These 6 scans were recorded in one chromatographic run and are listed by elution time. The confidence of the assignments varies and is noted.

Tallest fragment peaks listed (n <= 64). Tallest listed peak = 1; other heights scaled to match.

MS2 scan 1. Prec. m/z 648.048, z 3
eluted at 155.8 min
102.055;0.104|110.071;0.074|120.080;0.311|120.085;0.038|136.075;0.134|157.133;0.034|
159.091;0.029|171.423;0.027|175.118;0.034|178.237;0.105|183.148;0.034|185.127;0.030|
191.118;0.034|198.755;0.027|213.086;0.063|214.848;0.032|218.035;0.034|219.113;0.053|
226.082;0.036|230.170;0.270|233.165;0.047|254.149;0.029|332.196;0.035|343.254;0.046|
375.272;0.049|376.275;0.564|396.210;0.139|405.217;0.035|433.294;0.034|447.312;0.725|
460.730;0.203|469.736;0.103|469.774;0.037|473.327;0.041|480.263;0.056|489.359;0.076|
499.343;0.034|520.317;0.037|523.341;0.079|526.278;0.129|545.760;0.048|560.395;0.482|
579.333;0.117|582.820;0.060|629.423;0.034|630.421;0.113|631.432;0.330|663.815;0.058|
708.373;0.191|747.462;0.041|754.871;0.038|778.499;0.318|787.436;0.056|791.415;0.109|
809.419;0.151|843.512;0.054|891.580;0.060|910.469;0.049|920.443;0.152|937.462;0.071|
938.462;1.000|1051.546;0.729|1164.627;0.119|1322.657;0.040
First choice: [+229.1629]-SYVETELIFALAK[+229.1629] - near certain, 99%
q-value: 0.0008 | Protein: Clathrin heavy chain (CLTC, A0ABI7Z5T9) | Neutral mass: 1941.122 Da | Order not fixed by the main ion series: S1-Y2
Marked peaks:
102.055;0.104 E immonium|110.071;0.074 unassigned|120.080;0.311 F immonium|120.085;0.038 unassigned|136.075;0.134 Y immonium|157.133;0.034 internal-AL-28|
159.091;0.029 unassigned|171.423;0.027 unassigned|175.118;0.034 unassigned|178.237;0.105 unassigned|183.148;0.034 unassigned|185.127;0.030 internal-AL|
191.118;0.034 internal-FA-28|198.755;0.027 unassigned|213.086;0.063 unassigned|214.848;0.032 unassigned|218.035;0.034 unassigned|219.113;0.053 internal-FA|
226.082;0.036 unassigned|230.170;0.270 cleaved tag|233.165;0.047 unassigned|254.149;0.029 unassigned|332.196;0.035 internal-IFA|343.254;0.046 unassigned|
375.272;0.049 unassigned|376.275;0.564 y1|396.210;0.139 unassigned|405.217;0.035 unassigned|433.294;0.034 unassigned|447.312;0.725 y2|
460.730;0.203 unassigned|469.736;0.103 unassigned|469.774;0.037 unassigned|473.327;0.041 unassigned|480.263;0.056 b2|489.359;0.076 unassigned|
499.343;0.034 unassigned|520.317;0.037 unassigned|523.341;0.079 unassigned|526.278;0.129 unassigned|545.760;0.048 unassigned|560.395;0.482 y3|
579.333;0.117 b3|582.820;0.060 unassigned|629.423;0.034 unassigned|630.421;0.113 unassigned|631.432;0.330 y4|663.815;0.058 unassigned|
708.373;0.191 b4|747.462;0.041 unassigned|754.871;0.038 unassigned|778.499;0.318 y5|787.436;0.056 unassigned|791.415;0.109 b5-18|
809.419;0.151 b5|843.512;0.054 unassigned|891.580;0.060 y6|910.469;0.049 a6|920.443;0.152 b6-18|937.462;0.071 unassigned|
938.462;1.000 b6|1051.546;0.729 b7|1164.627;0.119 b8|1322.657;0.040 unassigned

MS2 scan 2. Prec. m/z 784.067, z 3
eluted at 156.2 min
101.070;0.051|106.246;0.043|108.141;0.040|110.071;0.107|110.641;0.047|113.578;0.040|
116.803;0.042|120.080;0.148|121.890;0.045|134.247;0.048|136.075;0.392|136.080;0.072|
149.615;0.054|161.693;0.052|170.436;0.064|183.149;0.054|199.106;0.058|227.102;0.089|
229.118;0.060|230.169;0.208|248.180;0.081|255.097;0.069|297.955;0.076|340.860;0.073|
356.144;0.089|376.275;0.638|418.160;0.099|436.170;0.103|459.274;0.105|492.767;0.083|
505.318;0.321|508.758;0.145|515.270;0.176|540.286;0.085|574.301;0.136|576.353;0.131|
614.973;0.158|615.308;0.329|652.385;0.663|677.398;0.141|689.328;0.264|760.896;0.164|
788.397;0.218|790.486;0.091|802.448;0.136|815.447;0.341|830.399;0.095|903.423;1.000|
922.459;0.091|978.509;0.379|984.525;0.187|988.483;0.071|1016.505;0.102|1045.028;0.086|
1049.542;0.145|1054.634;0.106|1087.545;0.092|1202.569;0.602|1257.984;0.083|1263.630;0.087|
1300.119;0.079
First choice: [+229.1629]-TQN[+0.9840]DVDIADVAYYFEK[+229.1629] - near certain, 98%
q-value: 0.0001 | Protein: Epithelial cell adhesion molecule (EPCAM, A0ABI7X5K1) | Neutral mass: 2349.179 Da | Order not fixed by the main ion series: T1-Q2
Marked peaks:
101.070;0.051 Q immonium|106.246;0.043 unassigned|108.141;0.040 unassigned|110.071;0.107 unassigned|110.641;0.047 unassigned|113.578;0.040 unassigned|
116.803;0.042 unassigned|120.080;0.148 F immonium|121.890;0.045 unassigned|134.247;0.048 unassigned|136.075;0.392 Y immonium|136.080;0.072 unassigned|
149.615;0.054 unassigned|161.693;0.052 unassigned|170.436;0.064 unassigned|183.149;0.054 unassigned|199.106;0.058 unassigned|227.102;0.089 unassigned|
229.118;0.060 internal-DI|230.169;0.208 cleaved tag|248.180;0.081 unassigned|255.097;0.069 unassigned|297.955;0.076 unassigned|340.860;0.073 unassigned|
356.144;0.089 unassigned|376.275;0.638 y1|418.160;0.099 unassigned|436.170;0.103 unassigned|459.274;0.105 b2|492.767;0.083 unassigned|
505.318;0.321 y2|508.758;0.145 unassigned|515.270;0.176 unassigned|540.286;0.085 unassigned|574.301;0.136 b3|576.353;0.131 unassigned|
614.973;0.158 unassigned|615.308;0.329 unassigned|652.385;0.663 y3|677.398;0.141 unassigned|689.328;0.264 b4|760.896;0.164 unassigned|
788.397;0.218 b5|790.486;0.091 unassigned|802.448;0.136 unassigned|815.447;0.341 y4|830.399;0.095 unassigned|903.423;1.000 b6|
922.459;0.091 unassigned|978.509;0.379 y5|984.525;0.187 unassigned|988.483;0.071 unassigned|1016.505;0.102 b7|1045.028;0.086 unassigned|
1049.542;0.145 y6|1054.634;0.106 unassigned|1087.545;0.092 b8|1202.569;0.602 b9|1257.984;0.083 unassigned|1263.630;0.087 y8|
1300.119;0.079 unassigned

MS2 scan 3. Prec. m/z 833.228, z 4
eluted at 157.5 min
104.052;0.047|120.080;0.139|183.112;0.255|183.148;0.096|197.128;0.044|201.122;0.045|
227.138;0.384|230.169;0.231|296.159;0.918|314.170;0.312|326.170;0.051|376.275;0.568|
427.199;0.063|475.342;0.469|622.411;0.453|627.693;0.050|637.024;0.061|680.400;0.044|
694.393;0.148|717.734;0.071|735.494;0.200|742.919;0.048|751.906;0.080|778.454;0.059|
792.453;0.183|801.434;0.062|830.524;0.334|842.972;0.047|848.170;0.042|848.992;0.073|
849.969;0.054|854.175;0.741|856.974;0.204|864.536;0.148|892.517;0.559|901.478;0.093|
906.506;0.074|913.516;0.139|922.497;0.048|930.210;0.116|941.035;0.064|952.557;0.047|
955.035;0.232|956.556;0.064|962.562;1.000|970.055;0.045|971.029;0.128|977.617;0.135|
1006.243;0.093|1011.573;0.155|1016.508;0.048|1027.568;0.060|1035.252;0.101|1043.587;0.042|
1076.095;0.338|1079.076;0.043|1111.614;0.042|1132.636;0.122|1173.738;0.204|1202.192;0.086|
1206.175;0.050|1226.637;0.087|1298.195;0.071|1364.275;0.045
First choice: [+229.1629]-GVDIK[+229.1629]ADIVFLVDGSYSIGIAN[+0.9840]FVK[+229.1629] at M+1 - toss-up, 45% or [+229.1629]-GVDIK[+229.1629]ADIVFLVDGSYSIGIANFVK[+229.1629] at M+2 - long shot, 5%
Neutral mass: 3328.883 Da (M+1 peak)
Marked peaks under the best match:
104.052;0.047 unassigned|120.080;0.139 F immonium|183.112;0.255 unassigned|183.148;0.096 unassigned|197.128;0.044 unassigned|201.122;0.045 unassigned|
227.138;0.384 unassigned|230.169;0.231 cleaved tag|296.159;0.918 unassigned|314.170;0.312 unassigned|326.170;0.051 unassigned|376.275;0.568 y1|
427.199;0.063 unassigned|475.342;0.469 y2|622.411;0.453 y3|627.693;0.050 unassigned|637.024;0.061 unassigned|680.400;0.044 unassigned|
694.393;0.148 unassigned|717.734;0.071 unassigned|735.494;0.200 unassigned|742.919;0.048 unassigned|751.906;0.080 unassigned|778.454;0.059 unassigned|
792.453;0.183 unassigned|801.434;0.062 unassigned|830.524;0.334 unassigned|842.972;0.047 unassigned|848.170;0.042 unassigned|848.992;0.073 unassigned|
849.969;0.054 unassigned|854.175;0.741 unassigned|856.974;0.204 unassigned|864.536;0.148 unassigned|892.517;0.559 unassigned|901.478;0.093 unassigned|
906.506;0.074 unassigned|913.516;0.139 unassigned|922.497;0.048 unassigned|930.210;0.116 unassigned|941.035;0.064 unassigned|952.557;0.047 unassigned|
955.035;0.232 unassigned|956.556;0.064 unassigned|962.562;1.000 unassigned|970.055;0.045 unassigned|971.029;0.128 unassigned|977.617;0.135 unassigned|
1006.243;0.093 unassigned|1011.573;0.155 unassigned|1016.508;0.048 unassigned|1027.568;0.060 unassigned|1035.252;0.101 unassigned|1043.587;0.042 unassigned|
1076.095;0.338 b16^2+|1079.076;0.043 unassigned|1111.614;0.042 unassigned|1132.636;0.122 unassigned|1173.738;0.204 unassigned|1202.192;0.086 unassigned|
1206.175;0.050 unassigned|1226.637;0.087 unassigned|1298.195;0.071 unassigned|1364.275;0.045 unassigned

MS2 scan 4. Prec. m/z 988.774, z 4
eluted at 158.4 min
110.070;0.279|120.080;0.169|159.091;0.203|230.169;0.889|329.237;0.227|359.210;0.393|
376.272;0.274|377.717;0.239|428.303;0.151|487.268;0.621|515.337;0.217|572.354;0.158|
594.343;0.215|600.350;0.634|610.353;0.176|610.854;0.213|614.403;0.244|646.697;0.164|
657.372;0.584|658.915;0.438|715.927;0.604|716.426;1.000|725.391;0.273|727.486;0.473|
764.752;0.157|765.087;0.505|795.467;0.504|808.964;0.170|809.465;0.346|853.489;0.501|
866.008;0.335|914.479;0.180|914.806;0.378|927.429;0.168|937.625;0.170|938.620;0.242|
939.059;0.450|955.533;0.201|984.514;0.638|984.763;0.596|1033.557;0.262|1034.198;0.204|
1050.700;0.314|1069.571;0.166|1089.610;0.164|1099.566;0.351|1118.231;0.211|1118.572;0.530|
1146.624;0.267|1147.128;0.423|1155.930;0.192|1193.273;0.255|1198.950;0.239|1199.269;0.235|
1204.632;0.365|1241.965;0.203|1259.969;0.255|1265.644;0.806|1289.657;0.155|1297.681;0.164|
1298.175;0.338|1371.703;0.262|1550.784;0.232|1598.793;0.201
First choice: [+229.1629]-EQIGPVTQEFWDNLEK[+229.1629]ETEVLRQEMSK[+229.1629] at M+1 - likely, 70% or [+229.1629]-EQIGPVTQEFWDN[+0.9840]LEK[+229.1629]ETEVLRQEMSK[+229.1629] - long shot, 15%
Protein: Apolipoprotein A-I (APOA1, A0ABI7YH13) | Neutral mass: 3951.067 Da (M+1 peak)
Marked peaks under the best match:
110.070;0.279 unassigned|120.080;0.169 F immonium|159.091;0.203 W immonium|230.169;0.889 cleaved tag|329.237;0.227 unassigned|359.210;0.393 b1|
376.272;0.274 y1|377.717;0.239 unassigned|428.303;0.151 unassigned|487.268;0.621 b2|515.337;0.217 unassigned|572.354;0.158 a3|
594.343;0.215 y3|600.350;0.634 b3|610.353;0.176 y8^2+|610.854;0.213 y8^2+ M+1|614.403;0.244 unassigned|646.697;0.164 unassigned|
657.372;0.584 b4|658.915;0.438 unassigned|715.927;0.604 unassigned|716.426;1.000 unassigned|725.391;0.273 y10^2+|727.486;0.473 unassigned|
764.752;0.157 y15^3+|765.087;0.505 y15^3+ M+1|795.467;0.504 unassigned|808.964;0.170 unassigned|809.465;0.346 unassigned|853.489;0.501 b6|
866.008;0.335 unassigned|914.479;0.180 unassigned|914.806;0.378 unassigned|927.429;0.168 unassigned|937.625;0.170 unassigned|938.620;0.242 unassigned|
939.059;0.450 unassigned|955.533;0.201 unassigned|984.514;0.638 unassigned|984.763;0.596 unassigned|1033.557;0.262 unassigned|1034.198;0.204 b22^3+|
1050.700;0.314 unassigned|1069.571;0.166 unassigned|1089.610;0.164 y14^2+|1099.566;0.351 unassigned|1118.231;0.211 unassigned|1118.572;0.530 unassigned|
1146.624;0.267 y15^2+|1147.128;0.423 y15^2+ M+1|1155.930;0.192 unassigned|1193.273;0.255 unassigned|1198.950;0.239 unassigned|1199.269;0.235 unassigned|
1204.632;0.365 unassigned|1241.965;0.203 unassigned|1259.969;0.255 unassigned|1265.644;0.806 unassigned|1289.657;0.155 unassigned|1297.681;0.164 unassigned|
1298.175;0.338 unassigned|1371.703;0.262 unassigned|1550.784;0.232 unassigned|1598.793;0.201 unassigned

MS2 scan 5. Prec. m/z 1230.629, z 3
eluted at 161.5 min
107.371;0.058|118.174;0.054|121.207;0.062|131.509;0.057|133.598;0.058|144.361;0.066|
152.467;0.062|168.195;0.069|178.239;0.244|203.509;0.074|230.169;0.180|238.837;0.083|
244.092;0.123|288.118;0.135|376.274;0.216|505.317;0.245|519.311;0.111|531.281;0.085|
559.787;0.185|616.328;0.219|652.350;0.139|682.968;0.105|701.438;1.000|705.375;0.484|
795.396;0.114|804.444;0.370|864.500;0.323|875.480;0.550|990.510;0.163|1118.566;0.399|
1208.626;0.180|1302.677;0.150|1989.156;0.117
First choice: [+229.1629]-AFAADVAN[+0.9840]QLATDAVQIFGGSGFNTEYPVEK[+229.1629] - very likely, 90%
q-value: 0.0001 | Protein: Medium-chain specific acyl-CoA dehydrogenase, mitochondrial (ALDH1A3, A0ABI7Y1A1) | Neutral mass: 3688.865 Da | Order not fixed by the main ion series: A1-A3, A4-D5, L10-A11, T12-F23, N24-E26, P28-V29
Marked peaks:
107.371;0.058 unassigned|118.174;0.054 unassigned|121.207;0.062 unassigned|131.509;0.057 unassigned|133.598;0.058 unassigned|144.361;0.066 unassigned|
152.467;0.062 unassigned|168.195;0.069 unassigned|178.239;0.244 unassigned|203.509;0.074 unassigned|230.169;0.180 cleaved tag|238.837;0.083 unassigned|
244.092;0.123 internal-N[+0.9840]Q|288.118;0.135 internal-ATD|376.274;0.216 y1|505.317;0.245 y2|519.311;0.111 b3|531.281;0.085 unassigned|
559.787;0.185 unassigned|616.328;0.219 unassigned|652.350;0.139 unassigned|682.968;0.105 unassigned|701.438;1.000 y4|705.375;0.484 b5|
795.396;0.114 unassigned|804.444;0.370 b6|864.500;0.323 y5|875.480;0.550 b7|990.510;0.163 b8|1118.566;0.399 b9|
1208.626;0.180 y8|1302.677;0.150 b11|1989.156;0.117 unassigned

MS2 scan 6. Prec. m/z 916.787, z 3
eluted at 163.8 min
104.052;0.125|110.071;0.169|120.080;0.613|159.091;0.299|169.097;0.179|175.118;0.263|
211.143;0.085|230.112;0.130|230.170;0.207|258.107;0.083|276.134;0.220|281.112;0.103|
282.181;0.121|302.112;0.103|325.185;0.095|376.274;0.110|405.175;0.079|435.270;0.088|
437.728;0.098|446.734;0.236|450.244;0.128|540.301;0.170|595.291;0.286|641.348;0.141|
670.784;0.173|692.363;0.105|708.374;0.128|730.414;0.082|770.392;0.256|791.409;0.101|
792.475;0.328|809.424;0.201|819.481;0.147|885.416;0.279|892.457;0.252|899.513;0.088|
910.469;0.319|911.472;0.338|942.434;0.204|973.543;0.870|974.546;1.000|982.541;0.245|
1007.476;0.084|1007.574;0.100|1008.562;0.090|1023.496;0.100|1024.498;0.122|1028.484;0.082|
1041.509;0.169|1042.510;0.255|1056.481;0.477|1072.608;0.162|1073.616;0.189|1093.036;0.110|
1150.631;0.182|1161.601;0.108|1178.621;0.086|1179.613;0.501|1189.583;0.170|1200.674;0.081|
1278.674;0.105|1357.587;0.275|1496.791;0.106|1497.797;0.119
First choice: [+229.1629]-FYTEDGNWDLVGN[+0.9840]NTPIFFIR - toss-up, 60% or [+229.1629]-FYTEDGNWDLVGNN[+0.9840]TPIFFIR - long shot, 25%
Neutral mass: 2747.339 Da
Marked peaks under the best match:
104.052;0.125 unassigned|110.071;0.169 unassigned|120.080;0.613 F immonium|159.091;0.299 W immonium|169.097;0.179 unassigned|175.118;0.263 y1|
211.143;0.085 unassigned|230.112;0.130 unassigned|230.170;0.207 cleaved tag|258.107;0.083 unassigned|276.134;0.220 unassigned|281.112;0.103 unassigned|
282.181;0.121 unassigned|302.112;0.103 unassigned|325.185;0.095 unassigned|376.274;0.110 unassigned|405.175;0.079 unassigned|435.270;0.088 y3|
437.728;0.098 unassigned|446.734;0.236 unassigned|450.244;0.128 unassigned|540.301;0.170 b2|595.291;0.286 unassigned|641.348;0.141 b3|
670.784;0.173 unassigned|692.363;0.105 unassigned|708.374;0.128 unassigned|730.414;0.082 unassigned|770.392;0.256 b4|791.409;0.101 unassigned|
792.475;0.328 y6|809.424;0.201 unassigned|819.481;0.147 unassigned|885.416;0.279 b5|892.457;0.252 unassigned|899.513;0.088 unassigned|
910.469;0.319 unassigned|911.472;0.338 unassigned|942.434;0.204 b6|973.543;0.870 unassigned|974.546;1.000 unassigned|982.541;0.245 unassigned|
1007.476;0.084 unassigned|1007.574;0.100 unassigned|1008.562;0.090 unassigned|1023.496;0.100 unassigned|1024.498;0.122 unassigned|1028.484;0.082 a7|
1041.509;0.169 unassigned|1042.510;0.255 unassigned|1056.481;0.477 b7|1072.608;0.162 unassigned|1073.616;0.189 unassigned|1093.036;0.110 unassigned|
1150.631;0.182 unassigned|1161.601;0.108 y10-18|1178.621;0.086 unassigned|1179.613;0.501 y10|1189.583;0.170 unassigned|1200.674;0.081 unassigned|
1278.674;0.105 y11|1357.587;0.275 b9|1496.791;0.106 unassigned|1497.797;0.119 unassigned

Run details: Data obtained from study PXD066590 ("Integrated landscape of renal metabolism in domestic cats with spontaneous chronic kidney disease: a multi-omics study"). Organism(s): Felis catus. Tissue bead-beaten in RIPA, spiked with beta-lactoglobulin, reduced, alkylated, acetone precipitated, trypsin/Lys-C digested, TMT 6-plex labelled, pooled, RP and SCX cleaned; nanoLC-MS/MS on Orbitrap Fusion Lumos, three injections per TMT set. Experimental condition: material: kidney cortex. The protease here was trypsin. Analysis was carried out on Orbitrap Fusion Lumos.